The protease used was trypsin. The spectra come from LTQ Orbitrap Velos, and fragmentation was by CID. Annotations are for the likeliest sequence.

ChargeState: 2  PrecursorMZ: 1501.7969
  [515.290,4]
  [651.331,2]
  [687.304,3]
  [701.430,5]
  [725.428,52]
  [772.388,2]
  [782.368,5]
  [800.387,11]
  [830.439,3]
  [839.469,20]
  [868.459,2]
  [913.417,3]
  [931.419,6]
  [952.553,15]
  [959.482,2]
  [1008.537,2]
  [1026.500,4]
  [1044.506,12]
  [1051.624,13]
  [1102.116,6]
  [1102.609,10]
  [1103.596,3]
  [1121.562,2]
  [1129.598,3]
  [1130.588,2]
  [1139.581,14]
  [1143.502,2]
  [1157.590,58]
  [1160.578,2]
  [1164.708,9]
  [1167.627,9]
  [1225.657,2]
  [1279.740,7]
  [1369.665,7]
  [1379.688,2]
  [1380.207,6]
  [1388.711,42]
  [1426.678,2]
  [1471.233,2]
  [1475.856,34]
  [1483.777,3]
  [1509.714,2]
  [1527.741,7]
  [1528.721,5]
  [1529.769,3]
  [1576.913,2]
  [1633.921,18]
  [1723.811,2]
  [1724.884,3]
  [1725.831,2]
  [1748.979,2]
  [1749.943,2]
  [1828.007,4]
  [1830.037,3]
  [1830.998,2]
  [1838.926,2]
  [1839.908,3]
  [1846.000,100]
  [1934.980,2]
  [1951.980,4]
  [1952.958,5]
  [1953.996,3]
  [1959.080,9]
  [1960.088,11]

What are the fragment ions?
515.29	y5
725.43	y7
839.47	y8
952.55	y9
1051.62	y10
1164.71	y11
1279.74	y12
1475.86	y14
1576.91	y15
1633.92	y16
1846.00	y18
1959.08	y19
1102.12	y21²⁺
1167.63	y22²⁺
1388.71	y26²⁺
800.39	b7
1044.51	b9
1157.59	b10
1369.67	b12
1426.68	b13
1527.74	b14
1951.98	b18
1828.01	y18-H2O
1379.69	y26-H2O²⁺
1380.21	y26-NH3²⁺
651.33	b6-H2O
782.37	b7-H2O
1026.50	b9-H2O
1139.58	b10-H2O
1509.71	b14-H2O
772.39	a7
1129.60	a10
1102.61	y21²⁺ iso1
1960.09	y19 iso1

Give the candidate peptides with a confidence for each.
* ILPTEDMPFLPDGTPVDIVLNPLGVPSR (almost certain, 99%)

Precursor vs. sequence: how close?
Using the theoretical m/z of 1501.7990, one obtains an error of -1.4 ppm.

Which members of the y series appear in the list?
y5, y7, y8, y9, y10, y11, y12, y14, y15, y16, y18, y19, y21, y22 and y26.

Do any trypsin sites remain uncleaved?
Missed cleavages: none.